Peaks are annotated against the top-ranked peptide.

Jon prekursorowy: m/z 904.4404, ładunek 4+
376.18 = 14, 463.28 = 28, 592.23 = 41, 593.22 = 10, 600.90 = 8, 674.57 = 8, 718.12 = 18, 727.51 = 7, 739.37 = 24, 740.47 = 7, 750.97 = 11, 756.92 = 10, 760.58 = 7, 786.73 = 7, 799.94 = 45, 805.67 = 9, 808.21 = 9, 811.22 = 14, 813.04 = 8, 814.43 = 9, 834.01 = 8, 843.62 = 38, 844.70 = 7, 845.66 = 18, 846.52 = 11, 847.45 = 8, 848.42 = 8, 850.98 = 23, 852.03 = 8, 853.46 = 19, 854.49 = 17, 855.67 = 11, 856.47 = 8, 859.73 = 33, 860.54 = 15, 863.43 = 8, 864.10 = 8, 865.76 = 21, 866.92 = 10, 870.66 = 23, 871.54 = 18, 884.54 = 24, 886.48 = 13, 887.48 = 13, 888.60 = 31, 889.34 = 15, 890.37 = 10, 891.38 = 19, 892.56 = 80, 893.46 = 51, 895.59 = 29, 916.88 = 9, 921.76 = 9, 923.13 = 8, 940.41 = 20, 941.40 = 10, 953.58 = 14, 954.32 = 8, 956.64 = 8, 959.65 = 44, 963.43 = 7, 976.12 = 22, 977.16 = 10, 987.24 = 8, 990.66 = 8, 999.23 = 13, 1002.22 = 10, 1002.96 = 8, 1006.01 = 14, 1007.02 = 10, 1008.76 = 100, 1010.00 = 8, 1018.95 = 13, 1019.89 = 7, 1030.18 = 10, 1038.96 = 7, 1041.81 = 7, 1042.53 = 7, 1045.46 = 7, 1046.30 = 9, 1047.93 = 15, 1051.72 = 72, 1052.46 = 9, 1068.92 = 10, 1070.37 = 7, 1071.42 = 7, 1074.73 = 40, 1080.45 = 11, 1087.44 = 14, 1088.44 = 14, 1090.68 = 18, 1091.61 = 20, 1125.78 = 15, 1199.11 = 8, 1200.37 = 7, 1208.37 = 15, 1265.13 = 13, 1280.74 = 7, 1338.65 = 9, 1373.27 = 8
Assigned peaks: 376.18 -> y1, 463.28 -> y2, 592.23 -> y3, 739.37 -> y4, 853.46 -> y5, 940.41 -> y6, 1087.44 -> y7, 600.90 -> y8^2, 891.38 -> b11^2, 1006.01 -> b13^2, 1208.37 -> b17^2, 843.62 -> b18^3, 892.56 -> b19^3, 959.65 -> b21^3, 1008.76 -> b22^3, 1051.72 -> b23^3, 1070.37 -> y7-17, 1199.11 -> b17-18^2, 593.22 -> y3 13C, 740.47 -> y4 13C, 941.40 -> y6 13C
Call: [TMT6plex]-DHSK[TMT6plex]LS[Phospho]M[Oxidation]ELEGNDGLSFIM[Oxidation]SNFESK[TMT6plex] (confidence 85%); or [TMT6plex]-DHS[Phospho]K[TMT6plex]LSM[Oxidation]ELEGNDGLSFIM[Oxidation]SNFESK[TMT6plex] (confidence 10%)
Too few site-determining ions to place the modification firmly.
Formula: C144[13C]12H248N34[15N]3O54PS2
Monoisotopic mass: 3613.7290 Da
Precursor error: +1.0 ppm
Intensity explained: 36%
Bonds covered: 10 of 24
Protein: Rho GTPase-activating protein 35 (ARHGAP35, Q9NRY4)
Position in protein: 1008-1032
Precursor neutral mass: 3613.732 Da
Residues the ladder does not order: D1-G11, N12-D13, G14-F17

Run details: Source species: Homo sapiens. Recorded on Orbitrap Fusion. The fragment scans are low resolution (about ±0.5 m/z).